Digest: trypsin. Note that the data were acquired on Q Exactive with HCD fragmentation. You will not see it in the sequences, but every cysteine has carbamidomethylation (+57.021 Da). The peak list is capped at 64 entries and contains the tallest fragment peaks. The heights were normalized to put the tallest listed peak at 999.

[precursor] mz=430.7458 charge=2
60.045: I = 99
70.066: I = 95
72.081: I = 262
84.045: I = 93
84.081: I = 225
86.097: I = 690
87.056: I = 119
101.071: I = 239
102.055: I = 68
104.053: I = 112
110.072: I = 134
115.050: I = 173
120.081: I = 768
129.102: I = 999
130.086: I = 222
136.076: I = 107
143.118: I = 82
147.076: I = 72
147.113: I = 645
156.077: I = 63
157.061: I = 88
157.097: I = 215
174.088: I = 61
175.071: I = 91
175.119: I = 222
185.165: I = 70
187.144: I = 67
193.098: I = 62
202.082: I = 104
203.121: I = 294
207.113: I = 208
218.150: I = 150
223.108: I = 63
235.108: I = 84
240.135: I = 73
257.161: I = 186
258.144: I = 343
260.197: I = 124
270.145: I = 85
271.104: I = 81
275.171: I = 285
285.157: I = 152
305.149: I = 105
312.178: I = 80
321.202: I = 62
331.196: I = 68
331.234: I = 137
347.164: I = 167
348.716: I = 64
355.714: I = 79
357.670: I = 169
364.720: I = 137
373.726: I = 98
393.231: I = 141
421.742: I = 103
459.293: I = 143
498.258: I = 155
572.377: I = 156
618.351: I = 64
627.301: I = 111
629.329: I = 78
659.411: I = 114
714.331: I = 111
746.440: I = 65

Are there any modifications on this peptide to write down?
The answer is no.

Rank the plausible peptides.
GGSSLQAIK [99%]

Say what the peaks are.
147.113 y1 | 260.197 y2 | 331.234 y3 | 459.293 y4 | 572.377 y5 | 659.411 y6 | 746.440 y7 | 373.726 y7++ | 115.050 b2 | 202.082 b3 | 129.102 y1-H2O | 130.086 y1-NH3 | 321.202 y6-H2O++ | 364.720 y7-H2O++ | 393.231 y8-H2O++ | 271.104 b4-H2O | 87.056 a2 | 174.088 a3 | 421.742 precursor-H2O++ | 60.045 imm S | 84.045 imm Q-NH3 | 84.081 imm K-NH3 | 86.097 imm L/I | 101.071 imm Q

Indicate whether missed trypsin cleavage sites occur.
Zero missed sites.